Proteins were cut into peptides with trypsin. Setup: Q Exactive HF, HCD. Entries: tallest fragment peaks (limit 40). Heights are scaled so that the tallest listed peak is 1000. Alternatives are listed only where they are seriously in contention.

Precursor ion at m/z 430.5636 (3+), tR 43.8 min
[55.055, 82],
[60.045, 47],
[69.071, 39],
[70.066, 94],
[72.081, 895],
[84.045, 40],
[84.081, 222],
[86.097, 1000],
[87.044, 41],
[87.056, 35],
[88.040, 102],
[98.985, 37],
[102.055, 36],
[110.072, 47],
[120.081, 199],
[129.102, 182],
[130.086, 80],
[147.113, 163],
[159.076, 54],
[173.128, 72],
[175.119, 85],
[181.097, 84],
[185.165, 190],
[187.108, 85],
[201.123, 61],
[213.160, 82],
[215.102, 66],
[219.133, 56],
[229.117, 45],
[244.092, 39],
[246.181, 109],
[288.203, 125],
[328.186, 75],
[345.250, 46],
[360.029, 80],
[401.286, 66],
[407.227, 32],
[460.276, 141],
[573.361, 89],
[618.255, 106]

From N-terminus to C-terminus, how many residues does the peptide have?
Peptide length = 12 residues.

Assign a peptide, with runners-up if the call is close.
- KMDAGDVIDVVK (prob. 99%)

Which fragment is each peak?
147.11 is y1 +K | 246.18 is y2 +V | 345.25 is y3 +V | 173.13 is y3^2 | 460.28 is y4 +D | 573.36 is y5 +I | 618.26 is b6 | 129.10 is y1-H2O | 130.09 is y1-NH3 | 185.17 is int VI-CO | 187.11 is int DV-CO | 201.12 is int ID-CO | 213.16 is int VI | 215.10 is int DV | 229.12 is int ID | 244.09 is int DAG | 328.19 is int DVI | 72.08 is V immonium | 84.08 is K-NH3 immonium | 86.10 is L/I immonium | 88.04 is D immonium

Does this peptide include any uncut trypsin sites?
1 missed: after K1.

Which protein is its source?
Methionyl-tRNA formyltransferase (fmt, A0A3F3GYY8), residues 144 to 155.

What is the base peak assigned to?
Assignment for m/z 86.097: L/I immonium, i.e. the immonium ion of leucine or isoleucine.

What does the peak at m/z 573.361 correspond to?
mz=573.361; ion=y5; description=the last 5 residues (IDVVK), charge 1+